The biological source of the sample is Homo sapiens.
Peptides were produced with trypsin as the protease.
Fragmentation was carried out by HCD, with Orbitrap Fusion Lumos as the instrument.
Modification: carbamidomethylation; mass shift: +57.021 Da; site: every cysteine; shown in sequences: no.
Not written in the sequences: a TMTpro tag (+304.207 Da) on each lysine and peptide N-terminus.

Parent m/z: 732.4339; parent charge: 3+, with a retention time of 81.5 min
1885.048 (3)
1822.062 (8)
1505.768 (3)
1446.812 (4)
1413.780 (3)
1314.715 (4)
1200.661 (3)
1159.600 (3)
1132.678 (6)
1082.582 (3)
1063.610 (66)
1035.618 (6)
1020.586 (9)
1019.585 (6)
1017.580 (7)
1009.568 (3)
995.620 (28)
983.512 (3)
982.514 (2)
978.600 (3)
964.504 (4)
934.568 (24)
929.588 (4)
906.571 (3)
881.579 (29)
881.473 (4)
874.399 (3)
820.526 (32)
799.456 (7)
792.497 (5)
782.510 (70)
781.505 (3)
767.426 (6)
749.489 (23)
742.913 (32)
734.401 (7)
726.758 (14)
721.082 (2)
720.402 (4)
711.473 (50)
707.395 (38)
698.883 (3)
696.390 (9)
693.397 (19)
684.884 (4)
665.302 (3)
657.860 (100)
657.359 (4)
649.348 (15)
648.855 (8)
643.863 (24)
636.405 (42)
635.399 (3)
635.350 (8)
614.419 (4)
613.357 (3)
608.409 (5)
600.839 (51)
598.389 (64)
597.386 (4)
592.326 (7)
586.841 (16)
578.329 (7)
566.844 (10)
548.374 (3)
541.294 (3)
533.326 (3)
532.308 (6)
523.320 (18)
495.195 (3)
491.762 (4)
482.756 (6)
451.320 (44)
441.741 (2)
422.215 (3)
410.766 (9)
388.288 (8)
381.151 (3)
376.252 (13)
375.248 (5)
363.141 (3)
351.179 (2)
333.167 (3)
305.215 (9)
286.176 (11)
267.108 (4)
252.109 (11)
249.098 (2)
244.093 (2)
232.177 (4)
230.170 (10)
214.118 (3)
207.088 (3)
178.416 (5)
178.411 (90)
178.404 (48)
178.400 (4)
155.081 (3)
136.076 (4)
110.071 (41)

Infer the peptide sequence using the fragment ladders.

The neutral mass is 2194.280 Da for the 3+ precursor at m/z 732.4339.

Start at 19.018 (water plus a proton) and follow the y series from the C-terminus:
y1 451.320: +432.302 = K(+304.21)
y2 598.389: +147.069 = F
y3 711.473: +113.084 = L/I
y4 782.510: +71.037 = A
y5 881.579: +99.069 = V
y6 995.620: +114.041 = N
y7 1132.678: +137.058 = H
y? 1446.812: +314.134 = tentatively Q + W, order unknown
The gap from the last y ion to the whole peptide (MH+) is 748.48, which corresponds to an unassigned stretch

The b ladder begins at 1.007 (a proton) and is read from the N-terminus:
b1 376.252: +375.245 = A with the terminal +304.21
b2 523.320: +147.068 = F
b3 636.405: +113.085 = L/I
b4 749.489: +113.084 = L/I
b5 820.526: +71.037 = A
b6 934.568: +114.042 = N
b7 1063.610: +129.042 = E
b8 1200.661: +137.051 = H
b9 1314.715: +114.054 = N
b10 1413.780: +99.065 = V

Calculated mass 2194.276 Da; matched peptide AFILANEHNVALFK. The steps do not tell L from I, so the letters chosen there are not shown by the ladders.

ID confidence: 99%
Annotated peaks: y1 = 451.320; y2 = 598.389; y3 = 711.473; y4 = 782.510; y5 = 881.579; y6 = 995.620; y7 = 1132.678; y7²⁺ = 566.844; y10 = 1446.812; b1 = 376.252; b2 = 523.320; b3 = 636.405; b4 = 749.489; b5 = 820.526; b6 = 934.568; b7 = 1063.610; b8 = 1200.661; b8²⁺ = 600.839; b9 = 1314.715; b9²⁺ = 657.860; b10 = 1413.780; b10²⁺ = 707.395; b11²⁺ = 742.913; b12²⁺ = 799.456; y6-NH3 = 978.600; b8-NH3²⁺ = 592.326; b9-H2O²⁺ = 648.855; b9-NH3²⁺ = 649.348; b10-NH3²⁺ = 698.883; b11-NH3²⁺ = 734.401; a3 = 608.409; a6 = 906.571; a7 = 1035.618; precursor-NH3³⁺ = 726.758; internal NV = 214.118; internal NE = 244.093; internal EH-H2O = 249.098; internal HN = 252.109; internal EH = 267.108; internal HNV = 351.179; internal NEH-H2O = 363.141; internal NEH = 381.151; internal HNVA = 422.215; internal NEHN = 495.195; imm. H = 110.071; whole tag = 305.215